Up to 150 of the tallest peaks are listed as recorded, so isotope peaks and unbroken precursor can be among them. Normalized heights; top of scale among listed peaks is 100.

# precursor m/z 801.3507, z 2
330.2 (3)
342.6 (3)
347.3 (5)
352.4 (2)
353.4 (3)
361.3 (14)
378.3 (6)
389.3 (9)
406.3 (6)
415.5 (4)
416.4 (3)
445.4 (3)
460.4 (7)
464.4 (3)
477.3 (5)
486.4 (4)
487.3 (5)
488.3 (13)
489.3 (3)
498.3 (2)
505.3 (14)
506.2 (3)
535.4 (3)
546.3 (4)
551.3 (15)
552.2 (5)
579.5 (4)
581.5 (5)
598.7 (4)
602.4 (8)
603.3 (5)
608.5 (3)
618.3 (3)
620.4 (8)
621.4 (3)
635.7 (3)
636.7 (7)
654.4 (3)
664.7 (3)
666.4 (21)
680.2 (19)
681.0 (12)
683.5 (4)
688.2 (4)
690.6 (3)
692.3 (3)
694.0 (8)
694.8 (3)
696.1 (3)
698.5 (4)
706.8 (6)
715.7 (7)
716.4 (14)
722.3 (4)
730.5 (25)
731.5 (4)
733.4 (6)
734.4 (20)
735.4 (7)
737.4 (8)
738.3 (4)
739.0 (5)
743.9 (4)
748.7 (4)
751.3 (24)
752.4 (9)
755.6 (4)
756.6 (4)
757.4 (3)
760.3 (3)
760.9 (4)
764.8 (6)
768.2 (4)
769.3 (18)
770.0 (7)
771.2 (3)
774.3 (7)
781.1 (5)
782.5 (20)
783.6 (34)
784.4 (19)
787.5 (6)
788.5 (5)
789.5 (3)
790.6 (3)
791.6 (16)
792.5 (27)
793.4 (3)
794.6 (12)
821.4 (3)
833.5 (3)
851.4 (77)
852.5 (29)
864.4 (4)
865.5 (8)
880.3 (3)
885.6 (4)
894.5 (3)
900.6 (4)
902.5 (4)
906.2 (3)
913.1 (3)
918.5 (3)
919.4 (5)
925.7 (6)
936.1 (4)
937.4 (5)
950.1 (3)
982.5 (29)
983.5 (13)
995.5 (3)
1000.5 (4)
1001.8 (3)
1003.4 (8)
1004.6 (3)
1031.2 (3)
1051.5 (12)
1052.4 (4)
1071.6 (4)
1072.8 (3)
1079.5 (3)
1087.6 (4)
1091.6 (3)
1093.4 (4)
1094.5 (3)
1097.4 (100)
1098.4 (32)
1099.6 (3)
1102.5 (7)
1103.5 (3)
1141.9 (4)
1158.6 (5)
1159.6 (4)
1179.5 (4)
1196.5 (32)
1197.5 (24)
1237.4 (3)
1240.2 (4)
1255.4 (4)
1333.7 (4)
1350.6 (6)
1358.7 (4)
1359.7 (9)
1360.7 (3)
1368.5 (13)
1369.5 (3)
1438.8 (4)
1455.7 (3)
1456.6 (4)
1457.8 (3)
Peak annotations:
* 551.3 = y5
* 666.4 = y6 +D
* 737.4 = y7 +A
* 794.6 = y8 +G
* 851.4 = y9 +G
* 982.5 = y10 +M
* 1097.4 = y11 +D
* 1196.5 = y12 +V
* 1359.7 = y13 +Y
* 680.2 = y13++
* 406.3 = b4
* 505.3 = b5 +V
* 620.4 = b6 +D
* 751.3 = b7 +M
* 1051.5 = b11
* 1255.4 = b13 +GM(+15.99)
* 1368.5 = b14 +I
* 330.2 = y3-NH3
* 1079.5 = y11-H2O
* 1179.5 = y12-NH3
* 488.3 = b5-NH3
* 733.4 = b7-H2O
* 734.4 = b7-NH3
* 792.5 = p-H2O++
* 489.3 = b5-NH3 iso1
* 506.2 = b5 iso1
* 552.2 = y5 iso1
* 621.4 = b6 iso1
* 735.4 = b7-NH3 iso1
* 738.3 = y7 iso1
* 752.4 = b7 iso1
* 852.5 = y9 iso1
* 983.5 = y10 iso1
* 1052.4 = b11 iso1
* 1098.4 = y11 iso1
* 1197.5 = y12 iso1
* 1360.7 = y13 iso1
* 1369.5 = b14 iso1
Peptide call: GNAYVDMGGADGM(+15.99)ISK [very strong, 99%]
Mods: oxidation on M13
Monoisotopic mass: 1600.6861 Da
Bonds covered: 11 of 15
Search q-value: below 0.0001
Neutral mass: 1600.687 Da

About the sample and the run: Organisms in this study: Bathymodiolus thermophilus and Bathymodiolus azoricus. Conditions of this sample: material: gill tissue. The sample was digested using trypsin. Expect fragment mass errors of up to 0.5 m/z.